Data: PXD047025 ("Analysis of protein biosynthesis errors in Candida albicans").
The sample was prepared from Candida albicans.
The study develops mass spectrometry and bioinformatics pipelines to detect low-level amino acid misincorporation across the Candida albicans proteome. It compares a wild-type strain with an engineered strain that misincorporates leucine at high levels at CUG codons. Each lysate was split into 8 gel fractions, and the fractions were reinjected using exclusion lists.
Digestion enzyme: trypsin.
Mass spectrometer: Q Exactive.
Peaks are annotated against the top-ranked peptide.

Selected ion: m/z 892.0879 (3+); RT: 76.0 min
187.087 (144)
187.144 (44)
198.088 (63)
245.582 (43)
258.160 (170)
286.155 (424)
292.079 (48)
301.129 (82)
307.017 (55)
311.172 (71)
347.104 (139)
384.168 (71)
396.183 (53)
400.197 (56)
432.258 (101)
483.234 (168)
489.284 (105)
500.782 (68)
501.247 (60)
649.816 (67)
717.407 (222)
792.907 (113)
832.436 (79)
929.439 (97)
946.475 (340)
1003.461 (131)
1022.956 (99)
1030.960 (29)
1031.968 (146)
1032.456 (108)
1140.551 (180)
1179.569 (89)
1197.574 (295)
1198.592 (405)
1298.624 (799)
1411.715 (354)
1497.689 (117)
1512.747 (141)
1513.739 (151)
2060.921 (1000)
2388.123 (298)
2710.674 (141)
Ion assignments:
m/z 432.26: y4
m/z 717.41: y6
m/z 832.44: y7
m/z 946.48: y8
m/z 1140.55: y9
m/z 1197.57: y10
m/z 1298.62: y11
m/z 649.82: y11^2
m/z 1411.72: y12
m/z 1512.75: y13
m/z 2060.92: y18
m/z 1030.96: y18^2
m/z 286.16: b2
m/z 400.20: b3
m/z 501.25: b4
m/z 929.44: y8-NH3
m/z 1179.57: y10-H2O
m/z 483.23: b4-H2O
m/z 258.16: a2
m/z 292.08: int. C[Carbamidomethyl]M
m/z 301.13: int. WN
m/z 347.10: int. GEC[Carbamidomethyl]
m/z 1513.74: y13 isotope
ID: VWNTIGEC[Carbamidomethyl]MATLTGH[Carbamidomethyl]NDWVSAVR (confidence 90%)
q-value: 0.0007
Organism: Candida albicans
Observed mass: 2673.242 Da
Stretches of unproven order: V1-W2, G6-A10, W18-V19, S20-R23